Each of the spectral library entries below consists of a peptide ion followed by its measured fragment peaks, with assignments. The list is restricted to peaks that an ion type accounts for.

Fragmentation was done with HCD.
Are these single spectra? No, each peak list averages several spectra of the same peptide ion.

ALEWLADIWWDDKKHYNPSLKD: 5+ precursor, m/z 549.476
159.091, 100.00 imm(W)
157.133, 41.63 a2
201.122, 33.67 internal SL
185.128, 25.27 b2
262.138, 21.86 y2
559.307, 16.10 y5
314.170, 16.04 b3
500.249, 11.85 b4
823.400, 11.03 y13^2+
298.121, 8.88 internal EW-H2O
242.185, 7.06 internal LK
673.347, 6.88 y6
973.476, 6.40 y8
426.270, 6.18 internal PSLK
974.464, 6.01 y8 M+1
316.127, 5.93 internal EW
159.078, 5.85 internal AD-CO
613.331, 5.53 b5
429.211, 5.36 internal LEW
272.175, 5.18 internal WL-CO
411.199, 4.55 internal LEW-H2O
375.223, 4.12 y3
288.133, 4.10 internal EW-CO
462.256, 3.91 y4
373.166, 3.87 internal WW
487.236, 3.77 y8^2+
371.200, 3.41 internal WLA
300.150, 3.38 internal LAD
345.169, 3.33 internal WW-CO
300.172, 3.32 internal WL
585.339, 3.29 a5
187.070, 3.20 internal AD
302.112, 3.14 internal WD
245.111, 2.94 y2-NH3
244.127, 2.90 y2-H2O
185.093, 2.32 internal PS
Confidence in the match: 99%

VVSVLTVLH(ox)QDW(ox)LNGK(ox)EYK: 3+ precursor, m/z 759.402
171.148, 100.00 a2
1040.028, 84.57 y17^2+ M+1
1039.528, 55.08 y17^2+
199.143, 37.43 b2
268.164, 35.55 b3-H2O
946.474, 25.73 y15^2+
889.932, 25.59 y14^2+
286.174, 24.77 b3
159.112, 19.71 internal VS-CO
310.172, 19.70 y2
1465.671, 19.64 y11
733.334, 19.56 y11^2+
187.107, 18.10 internal VS
1578.729, 9.59 y12
1466.651, 8.83 y11 M+1
839.926, 8.30 y13^2+ M+1
421.206, 8.25 y3-H2O
367.229, 7.95 b4-H2O
1030.520, 7.73 y17-H2O^2+
839.419, 6.63 y13^2+
296.195, 6.30 internal VLT-H2O
1089.055, 5.71 y18^2+
300.192, 5.60 internal SVL
314.204, 5.50 internal VLT
439.215, 4.87 y3
201.121, 4.66 internal TV
213.160, 4.08 internal VL
Confidence in the match: 99%